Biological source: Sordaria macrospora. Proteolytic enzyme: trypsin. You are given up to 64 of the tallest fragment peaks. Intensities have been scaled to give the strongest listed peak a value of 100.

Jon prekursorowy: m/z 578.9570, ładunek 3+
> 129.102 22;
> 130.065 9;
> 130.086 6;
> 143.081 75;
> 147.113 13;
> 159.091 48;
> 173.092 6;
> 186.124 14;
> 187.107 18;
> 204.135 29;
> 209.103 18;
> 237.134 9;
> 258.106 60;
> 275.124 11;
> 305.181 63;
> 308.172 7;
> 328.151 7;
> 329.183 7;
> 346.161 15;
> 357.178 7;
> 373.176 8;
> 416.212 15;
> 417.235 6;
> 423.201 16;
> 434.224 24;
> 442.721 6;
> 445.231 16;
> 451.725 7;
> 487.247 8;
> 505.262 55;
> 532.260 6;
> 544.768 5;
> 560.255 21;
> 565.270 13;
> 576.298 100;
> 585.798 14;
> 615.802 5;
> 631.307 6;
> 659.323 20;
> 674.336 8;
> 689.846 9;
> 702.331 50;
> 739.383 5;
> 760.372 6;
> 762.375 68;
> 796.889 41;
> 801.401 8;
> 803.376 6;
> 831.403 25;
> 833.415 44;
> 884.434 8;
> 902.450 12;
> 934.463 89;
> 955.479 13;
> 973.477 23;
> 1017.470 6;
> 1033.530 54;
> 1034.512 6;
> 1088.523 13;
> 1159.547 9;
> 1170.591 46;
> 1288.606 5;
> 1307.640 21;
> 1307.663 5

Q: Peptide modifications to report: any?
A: Negative.

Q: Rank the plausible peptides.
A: AADVAHHVTAWAAETGK
Assignment confidence: high

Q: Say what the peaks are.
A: 129.10 y1-H2O, 130.09 y1-NH3, 143.08 b2, 147.11 y1, 159.09 imm(W), 173.09 internal-TA, 186.12 y2-H2O, 187.11 y2-NH3, 204.14 y2, 209.10 y4-NH3++, 237.13 internal-HV, 258.11 b3, 275.12 internal-HH, 305.18 y3, 308.17 internal-VAH, 329.18 a4, 346.16 internal-AHH, 357.18 b4, 373.18 y7-NH3++, 416.21 y4-H2O, 423.20 internal-DVAH, 434.22 y4, 442.72 b9-H2O++, 445.23 internal-VAHH, 451.73 b9++, 487.25 b10++, 505.26 y5, 565.27 b6, 576.30 y6, 585.80 y11++, 615.80 b12++, 674.34 a7, 689.85 y13++, 702.33 b7, 739.38 y14++, 762.38 y7, 796.89 y15++, 801.40 b8, 833.42 y8, 884.43 b9-H2O, 902.45 b9, 934.46 y9, 955.48 b10-H2O, 973.48 b10, 1033.53 y10, 1170.59 y11, 1307.64 y12

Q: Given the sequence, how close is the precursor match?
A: Calculated m/z 578.9568 implies an error of +0.4 ppm.